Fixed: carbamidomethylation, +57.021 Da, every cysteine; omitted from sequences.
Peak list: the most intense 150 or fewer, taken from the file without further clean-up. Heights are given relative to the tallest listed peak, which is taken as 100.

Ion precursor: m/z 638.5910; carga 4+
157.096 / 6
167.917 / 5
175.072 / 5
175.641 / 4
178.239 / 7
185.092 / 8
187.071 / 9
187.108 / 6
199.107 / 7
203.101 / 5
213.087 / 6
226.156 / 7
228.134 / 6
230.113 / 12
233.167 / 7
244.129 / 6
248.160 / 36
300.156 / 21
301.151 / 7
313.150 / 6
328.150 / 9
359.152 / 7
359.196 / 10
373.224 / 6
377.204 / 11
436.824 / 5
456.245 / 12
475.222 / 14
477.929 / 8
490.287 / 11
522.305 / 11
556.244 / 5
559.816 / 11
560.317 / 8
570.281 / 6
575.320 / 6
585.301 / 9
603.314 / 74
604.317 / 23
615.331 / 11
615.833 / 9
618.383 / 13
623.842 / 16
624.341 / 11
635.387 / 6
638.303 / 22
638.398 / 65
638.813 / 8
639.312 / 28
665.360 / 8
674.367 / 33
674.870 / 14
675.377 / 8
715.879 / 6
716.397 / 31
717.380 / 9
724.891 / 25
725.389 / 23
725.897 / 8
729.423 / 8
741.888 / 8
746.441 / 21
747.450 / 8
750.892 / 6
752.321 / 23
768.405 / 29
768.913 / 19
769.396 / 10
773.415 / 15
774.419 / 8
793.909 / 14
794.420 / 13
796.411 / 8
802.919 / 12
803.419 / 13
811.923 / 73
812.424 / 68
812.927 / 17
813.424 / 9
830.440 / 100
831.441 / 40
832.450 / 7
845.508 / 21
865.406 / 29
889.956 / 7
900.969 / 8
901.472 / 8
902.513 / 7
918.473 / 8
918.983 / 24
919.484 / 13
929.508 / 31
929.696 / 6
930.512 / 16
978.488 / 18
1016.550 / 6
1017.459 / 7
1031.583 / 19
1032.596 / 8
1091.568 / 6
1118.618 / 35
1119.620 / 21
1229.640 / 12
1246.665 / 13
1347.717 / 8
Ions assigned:
830.440,b8
603.314,b5
811.923,y14^2+
812.424,y14^2+ isotope
831.441,b8 isotope
248.160,y2
1118.618,y9
674.367,y11^2+
929.508,b9
716.397,b6
768.405,y13^2+
724.891,y12^2+
725.389,y12^2+ isotope
604.317,b5 isotope
746.441,y6
845.508,y7
1119.620,y9 isotope
768.913,y13^2+ isotope
1031.583,y8
812.927,y14^2+ 2nd isotope
623.842,y10^2+
930.512,b9 isotope
773.415,b7
674.870,y11^2+ isotope
475.222,int(PTEF)
803.419,y14-18^2+ isotope
618.383,y5
230.113,int(TQ)
456.245,b4
802.919,y14-18^2+
377.204,y3
624.341,y10^2+ isotope
615.331,y10-17^2+
490.287,y4
559.816,y9^2+
359.196,y3-18
328.150,int(PTE)
615.833,y10-17^2+ isotope
585.301,b5-18
813.424,y14^2+ 3rd isotope
1347.717,y11
918.473,y17^2+
665.360,y11-18^2+
560.317,y9^2+ isotope
725.897,y12^2+ 2nd isotope
185.092,int(TT-18)
675.377,y11^2+ 2nd isotope
774.419,b7 isotope
747.450,y6 isotope
832.450,b8 2nd isotope
199.107,int(PT)
301.151,int(GGVS)
226.156,b2
244.129,int(GVS)
1016.550,b10
575.320,a5
228.134,int(VQ)
187.108,int(VS)
157.096,int(GV)
715.879,y12-18^2+
175.072,int(SS)
203.101,int(TT)
Ranking:
1. KPTEFIGGVSSTTQSWVQKLETK (99%)
Molecular formula: C114H183N29O37; Precursor error: +0.8 ppm; Intensity explained: 69%; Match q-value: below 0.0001; From protein: Band 4.1-like protein 3 (Epb41l3, Q9WV92); Stretches of unproven order: K1-P2, T3-E4, T22-K23
Probable second peptide in the scan: DALLLWCQMK [z=2] - b2 187.071, b3 300.156, y5 752.321, y6 865.406, y7 978.488, y8 1091.568

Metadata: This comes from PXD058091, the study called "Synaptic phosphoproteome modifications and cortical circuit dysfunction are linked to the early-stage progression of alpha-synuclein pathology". The material is from Mus musculus. Sample conditions: strain: C57; material: sensorimotor cortex homogenate; treatment: alpha-synuclein preformed fibrils; time: 3 months post-injection; extract: phosphopeptide enrichment (PolyMAC). Enzyme: trypsin. Mass spectrometer Orbitrap Fusion Lumos, fragmentation HCD.